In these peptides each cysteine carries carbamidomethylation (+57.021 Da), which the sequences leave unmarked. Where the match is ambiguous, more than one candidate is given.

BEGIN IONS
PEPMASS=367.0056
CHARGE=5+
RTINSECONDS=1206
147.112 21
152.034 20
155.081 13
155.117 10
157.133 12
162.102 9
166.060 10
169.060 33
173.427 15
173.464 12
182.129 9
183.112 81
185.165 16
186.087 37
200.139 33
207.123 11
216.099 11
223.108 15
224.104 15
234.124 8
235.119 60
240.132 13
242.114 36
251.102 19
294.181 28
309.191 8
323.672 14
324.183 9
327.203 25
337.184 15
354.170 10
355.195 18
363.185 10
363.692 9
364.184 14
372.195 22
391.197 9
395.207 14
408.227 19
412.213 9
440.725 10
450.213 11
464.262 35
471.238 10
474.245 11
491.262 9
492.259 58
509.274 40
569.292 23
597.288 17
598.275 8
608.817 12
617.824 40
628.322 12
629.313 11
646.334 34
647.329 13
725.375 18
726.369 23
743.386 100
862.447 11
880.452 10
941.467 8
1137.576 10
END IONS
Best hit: GQVLAKPGSIHPHTNFK
Reliability: near certain, 99%
Next best: none close
Chemical formula: C83H131N25O22; Error: +0.9 ppm; Intensity explained: 65%; Bond coverage: 10 of 16; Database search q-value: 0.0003; From protein: Elongation factor Tu (tuf, Q8R603); Position in protein: 290-306; Neutral mass: 1829.992 Da
Marked peaks: y1 at 147.112, int(PG) at 155.081, b2-NH3 at 169.060, b2 at 186.087, int(AK) at 200.139, int(HP-CO) at 207.123, int(TN) at 216.099, int(PGS-H2O) at 224.104, int(HP) at 235.119, int(PGS) at 242.114, y2 at 294.181, y5^2+ at 323.672, int(PGSI) at 355.195, y6-H2O^2+ at 363.185, y6^2+ at 372.195, y3-NH3 at 391.197, int(GSIH) at 395.207, y3 at 408.227, y11^3+ at 412.213, y7^2+ at 440.725, y4-H2O at 491.262, int(PGSIH) at 492.259, y4 at 509.274, y10^2+ at 569.292, y11-H2O^2+ at 608.817, y11^2+ at 617.824, y5-H2O at 628.322, y5-NH3 at 629.313, y5 at 646.334, y6-H2O at 725.375, y6-NH3 at 726.369, y6 at 743.386, y7-H2O at 862.447, y7 at 880.452, y10 at 1137.576

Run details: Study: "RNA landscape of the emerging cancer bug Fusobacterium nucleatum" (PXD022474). Species of origin: Fusobacterium nucleatum subsp. nucleatum ATCC 23726. Proteolysis was carried out with trypsin. The mass spectrometer used was Orbitrap Fusion, with HCD as the fragmentation method.